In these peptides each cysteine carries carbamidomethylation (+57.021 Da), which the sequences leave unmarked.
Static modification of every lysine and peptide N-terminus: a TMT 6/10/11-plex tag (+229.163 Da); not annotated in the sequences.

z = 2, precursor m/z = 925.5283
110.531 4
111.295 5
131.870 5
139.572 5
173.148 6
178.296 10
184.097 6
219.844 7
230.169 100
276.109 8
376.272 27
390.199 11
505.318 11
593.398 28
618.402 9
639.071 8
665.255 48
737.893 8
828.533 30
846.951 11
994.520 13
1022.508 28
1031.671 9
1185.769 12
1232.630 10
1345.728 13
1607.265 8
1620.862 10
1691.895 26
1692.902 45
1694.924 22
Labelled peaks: 376.27 is y1 +K, 505.32 is y2 +E, 618.40 is y3 +L, 828.53 is y5 +PL, 593.40 is y6++ +K, 390.20 is b1 +C, 665.26 is b3 +CD, 1022.51 is b4 +K, 1345.73 is b7 +PLL, 737.89 is b8++ +E, 994.52 is a4, 230.17 is cleaved tag
Assignment: CCDKPLLEK (confident)
Calculated mass: 1849.0410 Da
Explained intensity: 60%
Backbone bonds with an ion: 6 of 8
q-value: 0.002
Protein match: Albumin (ALB, P02769)
Position in protein: 301-309
Organism: Bos taurus
Precursor neutral mass: 1849.042 Da
Stretches of unproven order: C2-D3, P5-L6

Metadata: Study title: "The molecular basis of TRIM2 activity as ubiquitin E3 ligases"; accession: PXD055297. The study's record names Homo sapiens and Mus musculus. Recorded for this sample: method: TMT isobaric labelling, high pH reversed-phase fractionation, nanoLC-MS/MS DDA; fraction: fraction 3. Proteins were proteolysed with trypsin. Which fragmentation method? HCD.